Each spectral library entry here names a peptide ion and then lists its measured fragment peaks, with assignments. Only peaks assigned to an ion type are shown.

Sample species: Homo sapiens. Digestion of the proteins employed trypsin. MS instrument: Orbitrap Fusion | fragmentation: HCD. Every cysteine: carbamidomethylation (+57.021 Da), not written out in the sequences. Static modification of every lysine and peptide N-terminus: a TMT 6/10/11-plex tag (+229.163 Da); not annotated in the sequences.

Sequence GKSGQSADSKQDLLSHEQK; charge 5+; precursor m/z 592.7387
110.071 55 immonium H
230.170 44 tag ion
287.135 7 int QSA
376.275 44 y1
385.721 26 y4 2+
429.238 15 y5 2+
487.307 13 y2-NH3
502.302 7 b6 2+
504.334 66 y2
537.819 6 b7 2+
542.324 12 y7 2+
545.321 9 b10 3+
588.007 7 b11 3+
589.136 26 p-H2O 5+
589.338 40 p-NH3 5+
589.537 38 p-NH3 5+ M+1
589.739 13 p-NH3 5+ M+2
591.011 17 y11 3+
595.332 35 b8 2+
626.349 100 b12 3+
633.378 63 y3
664.044 48 b13 3+
688.383 7 int DSKQ
701.740 49 b14 3+
730.751 41 b15 3+
770.435 11 y4
857.469 17 y5
Estimated probability: 99%

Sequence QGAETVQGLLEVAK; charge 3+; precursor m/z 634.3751
101.071 5 immonium Q
143.118 3 int GL-CO
158.092 3 int QG-CO
171.112 3 int GL
183.113 4 int TV-H2O
186.087 9 int QG
201.123 4 int TV
215.139 5 int LE-CO
228.134 5 int VQ
229.118 3 int EV
230.170 19 tag ion
243.134 16 int LE
284.196 3 int GLL
299.172 5 int QGL
358.229 3 b1
376.275 56 y1
447.313 100 y2
486.288 10 b3
546.381 67 y3
615.330 21 b4
657.414 10 y4-H2O
675.424 77 y4
698.367 23 b5-H2O
716.378 52 b5
787.448 5 a6
788.509 39 y5
797.436 10 b6-H2O
815.447 50 b6
901.593 3 y6
915.510 3 a7
943.506 26 b7
958.614 9 y7
983.496 4 b8-NH3
1000.526 92 b8
1085.614 6 a9
1096.582 4 b9-NH3
1113.609 30 b9
1226.691 4 b10
Estimated probability: 99%

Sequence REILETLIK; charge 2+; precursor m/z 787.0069
230.170 39 tag ion
376.275 45 y1
386.272 11 b1
489.360 11 y2
498.286 2 b2-NH3
515.311 2 b2
602.445 5 y3
703.490 14 y4
741.480 2 b4
778.002 20 p-H2O 2+
778.496 100 p-NH3 2+
814.521 2 y5-H2O
832.531 4 y5
853.492 3 b5-NH3
870.531 8 b5
945.617 8 y6
971.567 2 b6
1056.657 3 a7
1058.701 6 y7
1084.657 8 b7
1169.744 8 y8-H2O
1180.706 3 b8-NH3
1187.748 12 y8
1197.740 14 b8
Estimated probability: 99%